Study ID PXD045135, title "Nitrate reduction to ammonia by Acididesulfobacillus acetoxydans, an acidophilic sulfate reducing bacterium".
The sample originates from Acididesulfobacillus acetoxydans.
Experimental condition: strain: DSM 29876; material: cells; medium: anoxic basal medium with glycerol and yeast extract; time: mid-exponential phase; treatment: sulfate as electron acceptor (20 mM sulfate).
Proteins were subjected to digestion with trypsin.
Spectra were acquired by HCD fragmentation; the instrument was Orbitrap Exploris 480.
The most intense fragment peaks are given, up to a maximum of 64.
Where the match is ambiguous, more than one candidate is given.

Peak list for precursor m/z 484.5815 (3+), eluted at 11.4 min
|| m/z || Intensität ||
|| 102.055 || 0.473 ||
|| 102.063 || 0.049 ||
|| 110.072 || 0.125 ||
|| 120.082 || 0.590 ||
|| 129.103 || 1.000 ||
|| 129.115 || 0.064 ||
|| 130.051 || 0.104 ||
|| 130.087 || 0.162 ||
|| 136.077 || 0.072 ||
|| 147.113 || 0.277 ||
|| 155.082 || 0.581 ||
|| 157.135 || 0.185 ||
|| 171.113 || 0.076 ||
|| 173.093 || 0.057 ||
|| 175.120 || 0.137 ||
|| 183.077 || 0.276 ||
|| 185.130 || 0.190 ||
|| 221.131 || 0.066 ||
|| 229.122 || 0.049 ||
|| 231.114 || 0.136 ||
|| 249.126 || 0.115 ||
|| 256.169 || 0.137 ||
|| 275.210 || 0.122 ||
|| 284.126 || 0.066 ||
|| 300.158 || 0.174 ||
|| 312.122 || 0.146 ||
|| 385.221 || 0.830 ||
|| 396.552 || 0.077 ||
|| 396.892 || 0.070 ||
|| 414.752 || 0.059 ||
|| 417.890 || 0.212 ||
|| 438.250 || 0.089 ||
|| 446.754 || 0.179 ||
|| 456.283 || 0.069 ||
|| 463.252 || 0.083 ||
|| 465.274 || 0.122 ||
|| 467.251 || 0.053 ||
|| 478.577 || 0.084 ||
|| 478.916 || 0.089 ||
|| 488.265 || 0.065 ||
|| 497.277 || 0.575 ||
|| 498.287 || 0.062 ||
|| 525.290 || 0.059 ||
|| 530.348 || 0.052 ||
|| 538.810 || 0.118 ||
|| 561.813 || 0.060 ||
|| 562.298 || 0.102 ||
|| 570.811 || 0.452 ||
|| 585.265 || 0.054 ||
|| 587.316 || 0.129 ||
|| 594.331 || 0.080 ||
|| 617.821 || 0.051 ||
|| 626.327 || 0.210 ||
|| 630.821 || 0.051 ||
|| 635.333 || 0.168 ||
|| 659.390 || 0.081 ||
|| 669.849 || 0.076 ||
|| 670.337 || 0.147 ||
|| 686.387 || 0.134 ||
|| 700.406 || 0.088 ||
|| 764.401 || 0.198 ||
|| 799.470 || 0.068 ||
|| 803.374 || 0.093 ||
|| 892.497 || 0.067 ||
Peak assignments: 147.11 -> y1; 275.21 -> y2; 764.40 -> y6; 892.50 -> y7; 446.75 -> y7^2+; 497.28 -> y8^2+; 570.81 -> y9^2+; 635.33 -> y10^2+; 183.08 -> b2; 312.12 -> b3; 129.10 -> y1-18; 130.09 -> y1-17; 700.41 -> y6-64; 414.75 -> y7-64^2+; 465.27 -> y8-64^2+; 538.81 -> y9-64^2+; 562.30 -> y9-17^2+; 626.33 -> y10-18^2+; 155.08 -> a2; 284.13 -> a3; 478.58 -> precursor-18^3+; 221.13 -> int FT-28; 231.11 -> int FT-18; 249.13 -> int FT; 102.06 -> imm(E); 120.08 -> imm(F)
Best candidate: (-17.03)-QAEFTKDM(+15.99)NLKK (confidence 99%)
Mods: cyclisation to pyroglutamate on the N-terminus and oxidation on M8
Molecular formula: C63H102N16O21S
Mass error: +6.9 ppm
Explained intensity: 60%
Backbone bonds with an ion: 7 of 11
Protein: Flotillin, C-terminal domain protein (DEACI_0823, A0A8S0WWC2)
Observed mass: 1450.723 Da